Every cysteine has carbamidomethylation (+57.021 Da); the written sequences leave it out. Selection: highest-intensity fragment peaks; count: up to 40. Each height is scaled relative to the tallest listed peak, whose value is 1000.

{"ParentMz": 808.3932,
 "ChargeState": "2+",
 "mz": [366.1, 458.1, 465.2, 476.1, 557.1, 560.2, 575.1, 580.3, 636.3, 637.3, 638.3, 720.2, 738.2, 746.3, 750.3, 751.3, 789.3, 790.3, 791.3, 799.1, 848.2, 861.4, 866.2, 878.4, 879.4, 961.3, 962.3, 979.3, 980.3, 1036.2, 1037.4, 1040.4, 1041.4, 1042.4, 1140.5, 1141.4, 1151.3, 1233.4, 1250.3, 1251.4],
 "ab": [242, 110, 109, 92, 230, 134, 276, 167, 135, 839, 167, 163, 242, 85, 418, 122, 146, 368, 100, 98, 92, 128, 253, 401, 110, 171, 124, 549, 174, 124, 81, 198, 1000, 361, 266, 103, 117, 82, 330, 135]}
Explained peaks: 366.1 = y3 +SQK[+4.0251]; 465.2 = y4 +V; 580.3 = y5 +D; 637.3 = y6 +G; 750.3 = y7 +L; 878.4 = y8 +Q; 1041.4 = y9 +Y; 1140.5 = y10 +V; 476.1 = b5; 575.1 = b6 +V; 738.2 = b7 +Y; 866.2 = b8 +Q; 979.3 = b9 +L; 1036.2 = b10 +G; 1151.3 = b11 +D; 1250.3 = b12 +V; 861.4 = y8-NH3; 458.1 = b5-H2O; 557.1 = b6-H2O; 720.2 = b7-H2O; 848.2 = b8-H2O; 961.3 = b9-H2O; 1233.4 = b12-NH3; 638.3 = y6 iso1; 751.3 = y7 iso1; 879.4 = y8 iso1; 980.3 = b9 iso1; 1037.4 = b10 iso1; 1042.4 = y9 iso1; 1141.4 = y10 iso1; 1251.4 = b12 iso1
Ranking:
* SGDSEVYQLGDVSQK[+4.0251] 0.99
Calculated mass: 1614.7675 Da
Error: +2.7 ppm
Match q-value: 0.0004
Protein match: Single-stranded DNA-binding protein, mitochondrial (SSBP1, Q04837)

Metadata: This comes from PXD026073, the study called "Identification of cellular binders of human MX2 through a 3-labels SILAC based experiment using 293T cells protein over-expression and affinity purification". Sample species: Homo sapiens. Digestion enzyme: trypsin. Data acquired on LTQ Orbitrap Velos. MS2 resolution: low (0.5 m/z tolerance).